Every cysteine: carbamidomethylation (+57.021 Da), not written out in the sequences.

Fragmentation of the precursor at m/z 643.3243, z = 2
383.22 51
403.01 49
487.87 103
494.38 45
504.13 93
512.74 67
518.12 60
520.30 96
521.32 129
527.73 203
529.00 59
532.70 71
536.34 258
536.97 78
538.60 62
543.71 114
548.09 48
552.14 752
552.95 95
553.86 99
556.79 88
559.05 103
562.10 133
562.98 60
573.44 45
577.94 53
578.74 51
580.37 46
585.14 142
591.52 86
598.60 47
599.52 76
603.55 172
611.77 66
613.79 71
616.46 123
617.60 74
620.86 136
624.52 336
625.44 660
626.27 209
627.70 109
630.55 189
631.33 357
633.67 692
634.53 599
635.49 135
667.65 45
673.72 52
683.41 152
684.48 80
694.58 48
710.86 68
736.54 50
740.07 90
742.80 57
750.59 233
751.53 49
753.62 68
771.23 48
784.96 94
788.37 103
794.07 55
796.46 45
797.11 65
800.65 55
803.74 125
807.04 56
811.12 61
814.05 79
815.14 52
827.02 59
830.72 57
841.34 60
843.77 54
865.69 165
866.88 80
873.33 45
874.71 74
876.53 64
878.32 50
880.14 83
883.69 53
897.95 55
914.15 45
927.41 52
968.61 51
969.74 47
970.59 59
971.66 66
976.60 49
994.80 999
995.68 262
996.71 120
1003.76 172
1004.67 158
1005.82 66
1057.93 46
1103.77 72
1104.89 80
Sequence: YKEDFSILDR
Estimated probability: 0.99
Other contenders: nothing close
Modified residues: none | Elemental formula: C58H88N14O19 | Theoretical neutral mass: 1284.6350 Da | Mass error: -0.8 ppm | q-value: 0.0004 | Source protein: Beta-glucosidase (SELMODRAFT_135249, D8T9U7) | Location: 65-74 | Organism: Selaginella moellendorffii
Annotation:
mz,ion
994.80,y8+
995.68,y8+ M+1
536.34,b4+
750.59,y6+
603.55,y5+
865.69,y7+
683.41,b5+
562.10,y9++
684.48,b5+ M+1
866.88,y7+ M+1
883.69,b7+
976.60,y8-H2O+
751.53,y6+ M+1

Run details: Derived from Selaginella moellendorffii. Sample conditions: run type: fraction series; material: green tissue; extract: native protein extract, size exclusion chromatography; fraction: SEC fraction 33. Peptides were generated by digestion with trypsin. Instrument of acquisition: Orbitrap Fusion Lumos. The fragment scans are low resolution (about ±0.5 m/z).